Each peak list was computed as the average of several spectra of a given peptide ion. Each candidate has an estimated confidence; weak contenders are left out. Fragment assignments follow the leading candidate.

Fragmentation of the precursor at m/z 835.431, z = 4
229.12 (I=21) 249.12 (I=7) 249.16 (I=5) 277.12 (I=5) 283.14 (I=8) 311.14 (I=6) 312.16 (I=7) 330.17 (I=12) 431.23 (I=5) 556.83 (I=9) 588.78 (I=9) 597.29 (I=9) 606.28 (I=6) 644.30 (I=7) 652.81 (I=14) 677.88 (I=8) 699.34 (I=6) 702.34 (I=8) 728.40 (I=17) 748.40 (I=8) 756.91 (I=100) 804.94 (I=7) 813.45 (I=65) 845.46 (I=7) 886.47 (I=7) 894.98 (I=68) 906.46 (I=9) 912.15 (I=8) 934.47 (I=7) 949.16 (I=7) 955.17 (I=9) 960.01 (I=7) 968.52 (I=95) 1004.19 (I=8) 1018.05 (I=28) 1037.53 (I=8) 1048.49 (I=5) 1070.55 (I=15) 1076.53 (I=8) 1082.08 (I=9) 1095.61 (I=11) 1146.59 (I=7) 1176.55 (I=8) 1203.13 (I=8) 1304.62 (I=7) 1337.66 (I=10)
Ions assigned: 556.83 y9 2+, 677.88 y11 2+, 728.40 y12 2+, 756.91 y13 2+, 813.45 y14 2+, 894.98 y15 2+, 968.52 y16 2+, 1018.05 y17 2+, 1082.08 y18 2+, 1203.13 y20 2+, 1037.53 y26 3+, 229.12 b2, 330.17 b3, 606.28 b5, 1048.49 b9, 1176.55 b10, 588.78 b10 2+, 1304.62 b11, 652.81 b11 2+, 702.34 b12 2+, 1095.61 y9-NH3, 748.40 y13-NH3 2+, 804.94 y14-NH3 2+, 886.47 y15-NH3 2+, 960.01 y16-NH3 2+, 312.16 b3-H2O, 644.30 b11-NH3 2+, 249.12 int. TF, 277.12 int. FE, 283.14 int. FY-CO, 311.14 int. FY
Candidate: LDTFEAEKNQQVFYIGTNQPEVLTEIRR
Confidence in the match: almost certain
Mods: none | Monoisotopic mass: 3337.6943 Da | Share of listed intensity explained: 83% | Bonds covered: 14 of 27 | Taxon: Escherichia coli | Order not fixed by the main ion series: L1-D2, F4-E5, A6-K8, N18-Q19, P20-R28

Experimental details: The sample was obtained from Escherichia coli. The fragmentation method was HCD.